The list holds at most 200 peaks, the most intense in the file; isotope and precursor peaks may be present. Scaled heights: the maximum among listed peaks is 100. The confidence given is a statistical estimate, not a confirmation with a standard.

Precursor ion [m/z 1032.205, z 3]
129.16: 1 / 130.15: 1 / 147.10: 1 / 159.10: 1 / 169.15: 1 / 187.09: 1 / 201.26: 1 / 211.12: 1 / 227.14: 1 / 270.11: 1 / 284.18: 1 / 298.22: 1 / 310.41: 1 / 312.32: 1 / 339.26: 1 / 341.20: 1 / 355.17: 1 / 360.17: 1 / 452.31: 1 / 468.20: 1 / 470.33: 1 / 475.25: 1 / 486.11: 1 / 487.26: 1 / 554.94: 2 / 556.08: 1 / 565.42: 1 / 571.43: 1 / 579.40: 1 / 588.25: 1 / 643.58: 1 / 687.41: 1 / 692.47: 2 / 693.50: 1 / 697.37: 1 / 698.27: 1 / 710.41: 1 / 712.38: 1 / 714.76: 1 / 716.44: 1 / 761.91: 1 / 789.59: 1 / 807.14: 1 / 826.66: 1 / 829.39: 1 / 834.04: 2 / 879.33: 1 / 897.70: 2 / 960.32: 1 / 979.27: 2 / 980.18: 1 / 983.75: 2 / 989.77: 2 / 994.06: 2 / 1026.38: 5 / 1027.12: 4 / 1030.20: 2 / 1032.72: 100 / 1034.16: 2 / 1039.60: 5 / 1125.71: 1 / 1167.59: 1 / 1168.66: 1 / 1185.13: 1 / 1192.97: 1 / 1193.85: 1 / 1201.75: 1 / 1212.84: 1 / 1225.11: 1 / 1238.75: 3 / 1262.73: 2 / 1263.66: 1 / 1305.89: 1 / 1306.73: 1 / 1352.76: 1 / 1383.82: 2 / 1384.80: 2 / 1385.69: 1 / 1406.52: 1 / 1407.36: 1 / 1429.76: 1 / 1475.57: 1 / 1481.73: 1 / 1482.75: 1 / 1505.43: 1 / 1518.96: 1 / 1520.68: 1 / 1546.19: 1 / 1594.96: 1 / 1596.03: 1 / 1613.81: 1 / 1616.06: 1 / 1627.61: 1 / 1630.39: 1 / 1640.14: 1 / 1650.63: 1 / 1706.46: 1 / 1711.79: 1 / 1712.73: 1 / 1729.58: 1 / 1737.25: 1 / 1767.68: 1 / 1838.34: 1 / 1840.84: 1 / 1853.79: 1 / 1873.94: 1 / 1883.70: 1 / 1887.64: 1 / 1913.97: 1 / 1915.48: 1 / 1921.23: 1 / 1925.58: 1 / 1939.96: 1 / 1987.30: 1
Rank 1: LREPVDEVFDLDLAVPETTRLDSSLHK
Posterior probability: 0.90
Calculated monoisotopic mass: 3093.5982 Da; Explained intensity: 15%; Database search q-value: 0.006; Protein: Sterile alpha motif domain-containing protein 14 (Samd14, Q8K070); Location: 6-32; Measured neutral mass: 3093.593 Da
Fragment ions: [(129.16, "y1-18"), (147.10, "y1"), (270.11, "b2"), (284.18, "y2"), (298.22, "b5^2+"), (571.43, "y5"), (579.40, "y10^2+"), (710.41, "b6"), (714.76, "b12^2+"), (807.14, "b14^2+"), (834.04, "y15^2+"), (983.75, "b26^3+"), (1026.38, "precursor-18^3+"), (1039.60, "y9-17"), (1192.97, "y21^2+"), (1262.73, "b22^2+"), (1383.82, "y12"), (1384.80, "y12 13C"), (1406.52, "b25^2+"), (1594.96, "b14-18"), (1596.03, "b14-18 13C"), (1711.79, "b15"), (1712.73, "b15 13C")]

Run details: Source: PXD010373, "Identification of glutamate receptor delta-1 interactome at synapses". Sampled organism(s): Mus musculus. Recorded for this sample: strain: Swiss; material: brain synaptic membrane fraction; time: postnatal day 15; extract: immunoprecipitation, on-bead tryptic digest. Protease: trypsin. Instrument and fragmentation method: Orbitrap Fusion Lumos, HCD. Expect fragment mass errors of up to 0.5 m/z.